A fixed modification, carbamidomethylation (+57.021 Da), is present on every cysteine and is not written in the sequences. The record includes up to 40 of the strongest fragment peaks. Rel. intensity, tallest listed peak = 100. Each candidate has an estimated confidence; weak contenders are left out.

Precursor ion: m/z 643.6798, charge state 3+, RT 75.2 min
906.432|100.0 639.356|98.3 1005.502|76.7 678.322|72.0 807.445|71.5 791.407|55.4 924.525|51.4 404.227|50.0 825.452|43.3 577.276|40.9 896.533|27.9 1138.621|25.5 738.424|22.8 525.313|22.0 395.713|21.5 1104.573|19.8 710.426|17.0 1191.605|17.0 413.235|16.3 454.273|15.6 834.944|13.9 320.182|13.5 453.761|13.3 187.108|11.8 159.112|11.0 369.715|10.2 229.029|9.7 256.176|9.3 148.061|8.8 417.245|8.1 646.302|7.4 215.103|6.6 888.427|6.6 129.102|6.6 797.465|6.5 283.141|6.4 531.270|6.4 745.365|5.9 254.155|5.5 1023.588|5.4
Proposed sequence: RVPTANVSVVDLTCRLE
Confidence in the match: confident
Mods: only the fixed ones
Theoretical neutral mass: 1928.0149 Da
Precursor error: +1.4 ppm
Intensity explained: 94%
Backbone bonds with an ion: 14 of 16
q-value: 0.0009
From protein: Glyceraldehyde-3-phosphate dehydrogenase (GAPDH, P04406)
Taxon: Homo sapiens
Order not fixed by the main ion series: R1-V2, P3-T4
Peak identities:
148.061,y1
417.245,y3
577.276,y4
678.322,y5
791.407,y6
906.432,y7
1005.502,y8
1104.573,y9
1191.605,y10
256.176,b2
454.273,b4
525.313,b5
639.356,b6
320.182,b6++
738.424,b7
369.715,b7++
825.452,b8
413.235,b8++
924.525,b9
1023.588,b10
1138.621,b11
834.944,b15++
888.427,y7-H2O
254.155,b5-H2O++
807.445,b8-H2O
404.227,b8-H2O++
453.761,b9-H2O++
710.426,a7
797.465,a8
896.533,a9
159.112,internal VS-CO
187.108,internal VS
215.103,internal VD
531.270,internal LTCR

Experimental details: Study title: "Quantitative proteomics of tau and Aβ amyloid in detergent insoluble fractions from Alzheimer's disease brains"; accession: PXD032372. Sample source (organism): Homo sapiens. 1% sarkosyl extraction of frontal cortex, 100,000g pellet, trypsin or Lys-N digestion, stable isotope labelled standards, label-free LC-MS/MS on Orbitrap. Enzyme: Lys-N. Acquisition details: instrument Orbitrap Eclipse, fragmentation HCD.